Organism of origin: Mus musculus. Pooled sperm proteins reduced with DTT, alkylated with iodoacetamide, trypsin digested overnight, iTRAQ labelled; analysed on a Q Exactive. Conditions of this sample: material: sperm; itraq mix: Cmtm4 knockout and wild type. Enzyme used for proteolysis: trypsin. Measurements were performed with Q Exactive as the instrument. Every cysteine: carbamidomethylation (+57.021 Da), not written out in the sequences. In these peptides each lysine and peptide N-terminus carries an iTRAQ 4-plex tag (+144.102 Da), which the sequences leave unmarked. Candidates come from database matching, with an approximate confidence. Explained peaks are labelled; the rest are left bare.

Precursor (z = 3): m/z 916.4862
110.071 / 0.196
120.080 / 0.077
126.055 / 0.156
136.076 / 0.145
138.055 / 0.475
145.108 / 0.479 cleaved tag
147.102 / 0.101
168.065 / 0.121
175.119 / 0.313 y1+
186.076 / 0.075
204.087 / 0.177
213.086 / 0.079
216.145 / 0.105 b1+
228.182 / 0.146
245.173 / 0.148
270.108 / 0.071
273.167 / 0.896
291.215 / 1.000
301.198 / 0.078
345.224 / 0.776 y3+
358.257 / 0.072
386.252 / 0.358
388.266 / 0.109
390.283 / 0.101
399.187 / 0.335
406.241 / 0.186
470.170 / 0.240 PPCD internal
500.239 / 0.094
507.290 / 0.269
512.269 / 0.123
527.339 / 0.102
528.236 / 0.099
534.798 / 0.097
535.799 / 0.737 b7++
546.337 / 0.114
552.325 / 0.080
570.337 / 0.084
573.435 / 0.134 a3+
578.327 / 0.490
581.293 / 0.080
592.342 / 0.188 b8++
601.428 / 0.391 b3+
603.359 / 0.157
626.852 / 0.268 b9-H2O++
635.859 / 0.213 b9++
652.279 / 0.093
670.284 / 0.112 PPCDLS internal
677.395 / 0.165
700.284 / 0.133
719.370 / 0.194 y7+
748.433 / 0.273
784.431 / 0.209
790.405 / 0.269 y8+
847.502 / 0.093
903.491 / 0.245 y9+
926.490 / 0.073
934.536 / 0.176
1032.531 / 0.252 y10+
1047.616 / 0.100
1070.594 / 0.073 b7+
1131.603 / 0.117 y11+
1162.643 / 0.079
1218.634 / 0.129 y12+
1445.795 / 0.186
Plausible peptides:
- ALKPPCDLSMQSVEIAGTTDGIR (confidence 0.90)
Mods: only the fixed ones
Chemical formula: C111[13C]6H199N31[15N]2O38S2
Calculated monoisotopic mass: 2746.4237 Da
Error: +4.7 ppm
Bond coverage: 13 of 22
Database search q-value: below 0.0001
Source protein: Long-chain-fatty-acid--CoA ligase 1 (Acsl1, P41216)
Location: 50-72
Species: Mus musculus
Measured neutral mass: 2746.437 Da
Order not fixed by the main ion series: L2-K3, P4-D7, M10-Q11, G17-D20, G21-I22